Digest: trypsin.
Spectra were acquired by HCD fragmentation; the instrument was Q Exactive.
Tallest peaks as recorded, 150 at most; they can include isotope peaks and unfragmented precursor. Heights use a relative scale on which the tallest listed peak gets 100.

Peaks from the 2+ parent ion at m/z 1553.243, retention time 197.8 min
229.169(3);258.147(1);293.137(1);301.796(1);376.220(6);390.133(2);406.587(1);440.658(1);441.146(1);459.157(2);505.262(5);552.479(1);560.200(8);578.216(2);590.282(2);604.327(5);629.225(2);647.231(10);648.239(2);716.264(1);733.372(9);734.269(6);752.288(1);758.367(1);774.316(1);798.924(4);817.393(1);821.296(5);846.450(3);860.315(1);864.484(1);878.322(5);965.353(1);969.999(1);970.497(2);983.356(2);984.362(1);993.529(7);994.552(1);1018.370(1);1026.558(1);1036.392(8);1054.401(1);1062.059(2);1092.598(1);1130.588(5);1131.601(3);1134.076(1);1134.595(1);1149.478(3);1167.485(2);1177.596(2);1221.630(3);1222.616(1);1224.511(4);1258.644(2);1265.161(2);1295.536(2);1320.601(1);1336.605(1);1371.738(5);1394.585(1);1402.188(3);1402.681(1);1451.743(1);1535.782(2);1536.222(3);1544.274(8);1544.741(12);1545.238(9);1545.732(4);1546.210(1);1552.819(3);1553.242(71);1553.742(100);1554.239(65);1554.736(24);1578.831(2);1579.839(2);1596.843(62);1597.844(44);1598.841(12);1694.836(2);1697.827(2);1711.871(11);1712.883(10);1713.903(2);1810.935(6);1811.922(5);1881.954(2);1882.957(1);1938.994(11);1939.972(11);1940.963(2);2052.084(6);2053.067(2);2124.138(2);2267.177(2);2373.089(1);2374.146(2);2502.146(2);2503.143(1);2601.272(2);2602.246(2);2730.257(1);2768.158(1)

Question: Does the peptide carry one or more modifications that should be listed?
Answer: Yes - acetylation on the N-terminus.

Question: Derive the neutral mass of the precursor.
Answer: Take the m/z, subtract 1.00728, multiply what remains by 2, and you get 3104.471 Da.

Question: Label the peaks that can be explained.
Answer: 258.147 y_2-NH3, 376.220 y_3, 390.133 b_3, 459.157 b_4-H2O, 505.262 y_4, 560.200 b_5-H2O, 578.216 b_5, 604.327 y_5, 647.231 b_6-H2O, 648.239 b_6-H2O 13C, 733.372 y_6, 734.269 b_7-H2O, 752.288 b_7, 821.296 b_8-H2O, 846.450 y_7, 878.322 b_9-H2O, 965.353 b_10-H2O, 969.999 y_17++, 970.497 y_17++ 13C, 983.356 b_10, 984.362 b_10 13C, 993.529 y_8, 1026.558 y_18++, 1036.392 b_11-H2O, 1054.401 b_11, 1062.059 y_19++, 1130.588 y_9, 1131.601 y_9 13C, 1134.076 y_21++, 1149.478 b_12-H2O, 1167.485 b_12, 1177.596 y_22++, 1224.511 b_13, 1258.644 y_10, 1295.536 b_14, 1371.738 y_11, 1402.188 y_27++, 1402.681 y_27++ 13C, 1544.741 precursor-NH3++, 1545.238 precursor-NH3++ 13C, 1545.732 precursor-NH3++ 13C2, 1553.242 precursor++, 1553.742 precursor++ 13C, 1554.239 precursor++ 13C2, 1554.736 precursor++ 13C3, 1578.831 y_13-H2O, 1579.839 y_13-NH3, 1596.843 y_13, 1597.844 y_13 13C, 1598.841 y_13 13C2, 1694.836 y_14-NH3, 1711.871 y_14, 1712.883 y_14 13C, 1810.935 y_15, 1881.954 y_16, 1882.957 y_16 13C, 1938.994 y_17, 2052.084 y_18, 2267.177 y_21, 2373.089 b_23, 2502.146 b_24, 2503.143 b_24 13C, 2730.257 b_26

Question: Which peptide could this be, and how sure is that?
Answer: [+42.0106]-MESSTSSSGSALGAVDPQLQHFIEVETQK [firm]

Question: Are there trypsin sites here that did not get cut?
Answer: Zero.